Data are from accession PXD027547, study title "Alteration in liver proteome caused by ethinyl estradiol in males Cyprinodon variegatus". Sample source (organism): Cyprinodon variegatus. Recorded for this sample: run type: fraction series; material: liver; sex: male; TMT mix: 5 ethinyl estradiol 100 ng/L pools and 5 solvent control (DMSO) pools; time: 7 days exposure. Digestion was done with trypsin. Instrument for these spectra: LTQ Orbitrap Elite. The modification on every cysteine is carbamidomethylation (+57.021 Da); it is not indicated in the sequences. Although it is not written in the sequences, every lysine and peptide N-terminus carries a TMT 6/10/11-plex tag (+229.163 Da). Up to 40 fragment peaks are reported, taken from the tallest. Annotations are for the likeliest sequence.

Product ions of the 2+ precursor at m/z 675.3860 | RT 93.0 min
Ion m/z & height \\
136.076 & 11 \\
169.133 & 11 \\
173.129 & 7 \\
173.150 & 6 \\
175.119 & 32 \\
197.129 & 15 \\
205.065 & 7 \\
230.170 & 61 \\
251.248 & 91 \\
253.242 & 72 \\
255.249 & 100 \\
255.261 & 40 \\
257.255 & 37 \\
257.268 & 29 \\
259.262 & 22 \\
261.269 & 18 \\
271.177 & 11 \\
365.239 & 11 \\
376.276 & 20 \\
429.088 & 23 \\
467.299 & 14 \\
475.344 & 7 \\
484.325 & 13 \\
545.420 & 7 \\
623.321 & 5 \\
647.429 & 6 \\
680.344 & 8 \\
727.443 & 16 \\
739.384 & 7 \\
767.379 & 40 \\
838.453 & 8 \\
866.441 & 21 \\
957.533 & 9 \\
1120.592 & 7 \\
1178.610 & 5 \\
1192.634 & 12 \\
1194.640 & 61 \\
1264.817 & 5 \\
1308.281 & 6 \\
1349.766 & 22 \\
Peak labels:
136.08	immonium Y
175.12	y1
230.17	whole tag
271.18	y2-NH3
365.24	a1
467.30	y4-NH3
484.33	y4
623.32	b3
680.34	b4
727.44	y7
739.38	a5
767.38	b5
838.45	a6
866.44	b6
957.53	y9
1349.77	p
Best match: YTEGSVPVIR (0.99)
Modified residues: only the fixed ones
Monoisotopic mass: 1348.7554 Da
Precursor error: +1.5 ppm
Matched intensity: 32%
Backbone bonds with an ion: 6 of 9
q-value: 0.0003
Source protein: Ethylmalonyl-CoA decarboxylase (A0A3Q2DG91)
Residues: 253-262
Precursor neutral mass: 1348.757 Da